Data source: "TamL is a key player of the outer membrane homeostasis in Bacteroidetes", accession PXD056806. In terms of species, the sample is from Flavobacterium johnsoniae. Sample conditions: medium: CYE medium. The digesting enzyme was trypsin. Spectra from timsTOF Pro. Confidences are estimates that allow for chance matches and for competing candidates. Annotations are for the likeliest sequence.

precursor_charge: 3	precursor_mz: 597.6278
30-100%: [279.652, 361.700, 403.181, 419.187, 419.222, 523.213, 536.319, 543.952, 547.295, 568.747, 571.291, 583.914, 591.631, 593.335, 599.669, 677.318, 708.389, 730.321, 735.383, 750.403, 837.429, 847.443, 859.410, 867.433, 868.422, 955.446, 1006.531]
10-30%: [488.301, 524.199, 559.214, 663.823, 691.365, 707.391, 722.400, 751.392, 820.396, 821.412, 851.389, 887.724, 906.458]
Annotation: 419.222 (b7^2), 536.319 (y4), 591.631 (parent-H2O^3), 593.335 (y5), 707.391 (y6), 722.400 (a6), 750.403 (b6), 820.396 (b7-NH3), 837.429 (b7), 867.433 (y7), 906.458 (b8-H2O)
Candidate sequences:
#1 LRFEGFSSC[Carbamidomethyl]NGVYVR (0.90)
Molecular formula: C79H119N23O23S
Share of listed intensity explained: 30%
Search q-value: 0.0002
Observed mass: 1789.862 Da